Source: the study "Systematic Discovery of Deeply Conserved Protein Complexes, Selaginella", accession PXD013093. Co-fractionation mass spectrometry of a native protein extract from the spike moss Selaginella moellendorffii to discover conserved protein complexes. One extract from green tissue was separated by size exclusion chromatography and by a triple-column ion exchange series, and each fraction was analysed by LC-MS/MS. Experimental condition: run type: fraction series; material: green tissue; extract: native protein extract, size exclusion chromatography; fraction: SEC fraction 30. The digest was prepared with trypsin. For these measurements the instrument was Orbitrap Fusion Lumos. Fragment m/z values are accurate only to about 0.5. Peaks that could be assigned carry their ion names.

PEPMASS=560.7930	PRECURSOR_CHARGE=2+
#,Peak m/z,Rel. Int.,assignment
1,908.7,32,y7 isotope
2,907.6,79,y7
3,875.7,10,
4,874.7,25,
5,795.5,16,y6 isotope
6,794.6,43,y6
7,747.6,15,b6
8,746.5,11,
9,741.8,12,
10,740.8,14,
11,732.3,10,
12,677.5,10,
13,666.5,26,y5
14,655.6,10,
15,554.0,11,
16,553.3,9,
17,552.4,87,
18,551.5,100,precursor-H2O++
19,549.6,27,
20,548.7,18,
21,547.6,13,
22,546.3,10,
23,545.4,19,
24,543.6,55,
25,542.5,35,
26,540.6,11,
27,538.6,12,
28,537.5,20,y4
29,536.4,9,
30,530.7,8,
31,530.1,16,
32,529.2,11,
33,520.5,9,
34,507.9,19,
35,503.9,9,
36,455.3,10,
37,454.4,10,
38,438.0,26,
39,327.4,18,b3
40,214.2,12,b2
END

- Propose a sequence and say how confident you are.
  NVLQEYAQR, probability 0.99

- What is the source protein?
  DRBM domain-containing protein (SELMODRAFT_106185, D8S1F4), residues 90 to 98.

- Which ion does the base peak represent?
  The identity of the m/z 551.5 peak is precursor-H2O++: the whole peptide after loss of water.